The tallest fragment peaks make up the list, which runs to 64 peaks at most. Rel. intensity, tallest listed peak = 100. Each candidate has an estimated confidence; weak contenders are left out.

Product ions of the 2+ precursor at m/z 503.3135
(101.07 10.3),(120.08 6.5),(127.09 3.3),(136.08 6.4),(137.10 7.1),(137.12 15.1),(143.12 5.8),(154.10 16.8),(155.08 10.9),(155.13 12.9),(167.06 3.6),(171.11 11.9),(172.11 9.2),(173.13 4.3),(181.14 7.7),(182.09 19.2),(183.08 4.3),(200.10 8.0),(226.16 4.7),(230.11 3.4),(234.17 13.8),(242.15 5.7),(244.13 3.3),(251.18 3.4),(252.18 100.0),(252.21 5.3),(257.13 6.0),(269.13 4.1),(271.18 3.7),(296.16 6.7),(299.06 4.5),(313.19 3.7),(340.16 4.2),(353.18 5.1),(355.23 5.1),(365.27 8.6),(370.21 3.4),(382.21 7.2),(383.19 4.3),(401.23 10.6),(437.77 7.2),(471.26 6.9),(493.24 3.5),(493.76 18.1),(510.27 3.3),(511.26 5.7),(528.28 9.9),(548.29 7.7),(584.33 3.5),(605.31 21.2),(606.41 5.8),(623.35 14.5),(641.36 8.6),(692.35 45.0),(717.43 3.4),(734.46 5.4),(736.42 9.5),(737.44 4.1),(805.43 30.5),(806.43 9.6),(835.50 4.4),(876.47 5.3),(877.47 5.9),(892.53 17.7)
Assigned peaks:
- immonium Q, 101.07
- y1-H2O, 137.12
- a2, 143.12
- y1, 155.13
- b2, 171.11
- y2-H2O, 234.17
- y2, 252.18
- int. QLI, 355.23
- y3, 365.27
- int. QQL, 370.21
- b4-H2O, 382.21
- b4-NH3, 383.19
- y8-H2O²⁺, 437.77
- int. TQQL, 471.26
- b5-H2O, 510.27
- b5-NH3, 511.26
- b5, 528.28
- y5, 606.41
- b6-H2O, 623.35
- b6, 641.36
- y6-NH3, 717.43
- y6, 734.46
- b7-H2O, 736.42
- y7, 835.50
- y8, 892.53
What it could be:
- LGTQQLIPK(+8.01) (high, 99%)
Modifications: a heavy SILAC label on K9
Molecular formula: C39[13C]6H80N10[15N]2O13
Precursor mass error: +1.5 ppm
Explained intensity: 47%
From protein: Rho guanine nucleotide exchange factor 16 (ARHGEF16, Q5VV41)
Species: Homo sapiens
Precursor neutral mass: 1004.612 Da
Order not shown by the fragments: none

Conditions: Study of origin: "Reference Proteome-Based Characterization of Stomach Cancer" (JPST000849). The sample is from Homo sapiens. Sample conditions: strain: MKN-45; material: cells; health: stomach cancer; fraction: fraction 7. The digestion used trypsin. Which instrument and fragmentation? Q Exactive and HCD.